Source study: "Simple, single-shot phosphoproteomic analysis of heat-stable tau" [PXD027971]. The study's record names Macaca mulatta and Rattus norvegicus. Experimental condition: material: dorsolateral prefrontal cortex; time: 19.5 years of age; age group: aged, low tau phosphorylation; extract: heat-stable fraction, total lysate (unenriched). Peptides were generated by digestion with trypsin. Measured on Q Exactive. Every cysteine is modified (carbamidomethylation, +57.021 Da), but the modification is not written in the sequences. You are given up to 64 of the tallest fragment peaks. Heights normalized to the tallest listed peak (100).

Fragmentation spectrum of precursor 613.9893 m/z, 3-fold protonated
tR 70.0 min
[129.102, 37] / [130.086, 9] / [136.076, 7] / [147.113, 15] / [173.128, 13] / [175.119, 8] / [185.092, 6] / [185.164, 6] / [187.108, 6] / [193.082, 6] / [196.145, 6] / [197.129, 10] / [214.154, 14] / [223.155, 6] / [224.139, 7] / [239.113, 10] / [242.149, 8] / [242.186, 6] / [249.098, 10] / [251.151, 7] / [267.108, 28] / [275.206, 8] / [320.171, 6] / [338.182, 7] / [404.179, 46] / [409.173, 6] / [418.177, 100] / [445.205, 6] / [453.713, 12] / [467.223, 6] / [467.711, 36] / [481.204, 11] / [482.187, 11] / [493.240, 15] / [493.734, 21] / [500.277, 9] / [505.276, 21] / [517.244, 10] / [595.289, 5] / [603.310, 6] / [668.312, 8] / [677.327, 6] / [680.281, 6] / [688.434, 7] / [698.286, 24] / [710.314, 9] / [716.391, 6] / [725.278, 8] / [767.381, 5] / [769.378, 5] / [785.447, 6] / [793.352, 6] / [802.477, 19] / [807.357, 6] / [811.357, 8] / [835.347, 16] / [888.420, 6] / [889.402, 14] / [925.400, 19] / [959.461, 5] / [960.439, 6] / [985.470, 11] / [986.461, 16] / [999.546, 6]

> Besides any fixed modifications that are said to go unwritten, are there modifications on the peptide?
No, there is none to report.

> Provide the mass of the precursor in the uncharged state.
1838.946 Da. Working: subtract the proton mass 1.00728 from the m/z, then multiply by 3.

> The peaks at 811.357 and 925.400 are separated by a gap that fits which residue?
A difference of 114.043 is observed; it matches asparagine (N), residue mass 114.043.

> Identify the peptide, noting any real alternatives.
SIHEQDTNINNSVLKK (high)

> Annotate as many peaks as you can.
y1-H2O at 129.102, b8 at 925.400, y7 at 802.477, y1 at 147.113, a2 at 173.128, b6 at 710.314, y1-NH3 at 130.086, y2 at 275.206, b7 at 811.357, b3 at 338.182, y6 at 688.434, b4 at 467.223, y7-NH3 at 785.447, b7-H2O at 793.352, b3-H2O at 320.171, b5 at 595.289

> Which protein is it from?
BTB/POZ domain-containing protein 8 (C1H1orf146, A0A5F8A6B3, Macaca mulatta), residues 974 to 989 (not unique: other genes encoding it, 2).

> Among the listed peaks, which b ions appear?
b3, b4, b5, b6, b7 and b8.

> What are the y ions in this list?
y1, y2, y6 and y7.

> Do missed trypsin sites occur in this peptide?
Yes: after K15 (1 in all).